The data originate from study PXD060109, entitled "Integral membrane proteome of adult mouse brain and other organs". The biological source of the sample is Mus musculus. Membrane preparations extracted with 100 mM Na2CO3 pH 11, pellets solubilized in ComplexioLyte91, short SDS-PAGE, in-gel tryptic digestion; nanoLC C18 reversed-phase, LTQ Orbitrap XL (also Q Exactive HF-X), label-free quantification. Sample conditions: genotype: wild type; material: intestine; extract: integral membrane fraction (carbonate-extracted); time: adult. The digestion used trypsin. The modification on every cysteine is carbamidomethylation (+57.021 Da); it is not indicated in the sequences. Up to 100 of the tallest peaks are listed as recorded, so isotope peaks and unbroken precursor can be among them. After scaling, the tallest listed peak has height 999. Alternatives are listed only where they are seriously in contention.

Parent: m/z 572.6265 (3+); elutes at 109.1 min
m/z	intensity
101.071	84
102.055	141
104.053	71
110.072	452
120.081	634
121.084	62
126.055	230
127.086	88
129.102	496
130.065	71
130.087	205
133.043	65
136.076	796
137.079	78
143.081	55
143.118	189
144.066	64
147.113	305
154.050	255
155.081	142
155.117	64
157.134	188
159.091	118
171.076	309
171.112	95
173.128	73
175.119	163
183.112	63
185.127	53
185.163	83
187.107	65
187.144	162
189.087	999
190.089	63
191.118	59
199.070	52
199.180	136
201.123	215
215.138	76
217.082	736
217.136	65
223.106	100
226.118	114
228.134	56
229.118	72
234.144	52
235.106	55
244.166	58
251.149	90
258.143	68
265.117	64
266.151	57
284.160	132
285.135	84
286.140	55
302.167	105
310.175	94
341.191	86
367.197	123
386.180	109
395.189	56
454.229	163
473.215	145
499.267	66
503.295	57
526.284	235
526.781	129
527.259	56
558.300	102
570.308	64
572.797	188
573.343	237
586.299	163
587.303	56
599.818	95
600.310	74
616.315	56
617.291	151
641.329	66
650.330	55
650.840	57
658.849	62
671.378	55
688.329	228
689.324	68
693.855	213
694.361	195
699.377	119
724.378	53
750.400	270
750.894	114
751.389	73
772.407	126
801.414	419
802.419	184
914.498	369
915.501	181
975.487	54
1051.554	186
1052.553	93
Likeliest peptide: SELSTFHLLAYSGYK, secure, 99%
PTMs: none; Formula: C80H118N18O24; Theoretical neutral mass: 1714.8566 Da; Mass error: +0.6 ppm; Matched intensity: 63%; Bond coverage: 12 of 14; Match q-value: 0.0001; Organism: Mus musculus
Assignments: 189.087 = a2; 136.076 = Imm-Y; 217.082 = b2; 120.081 = Imm-F; 129.102 = y1-H2O; 110.072 = Imm-H; 801.414 = y7; 914.498 = y8; 147.113 = y1; 750.400 = y13++; 526.284 = y9++; 688.329 = y6; 201.123 = internal LS; 693.855 = y12++; 130.087 = y1-NH3; 694.361 = y12++ isotope; 157.134 = internal LA-CO; 1051.554 = y9; 802.419 = y7 isotope; 915.501 = y8 isotope; 454.229 = y4; 617.291 = y5; 473.215 = internal STFH; 102.055 = Imm-E; 526.781 = y9++ isotope; 367.197 = y3; 386.180 = internal TFH; 302.167 = a3; 599.818 = y10++; 310.175 = y2; 1052.553 = y9 isotope; 251.149 = internal HL; 285.135 = internal FH; 137.079 = Imm-Y isotope; 173.128 = internal LS-CO; 641.329 = y11-H2O++; 499.267 = internal TFHL; 190.089 = a2 isotope; 183.112 = internal LS-H2O; 121.084 = Imm-F isotope; 235.106 = internal AY; 185.127 = internal LA; 199.070 = b2-H2O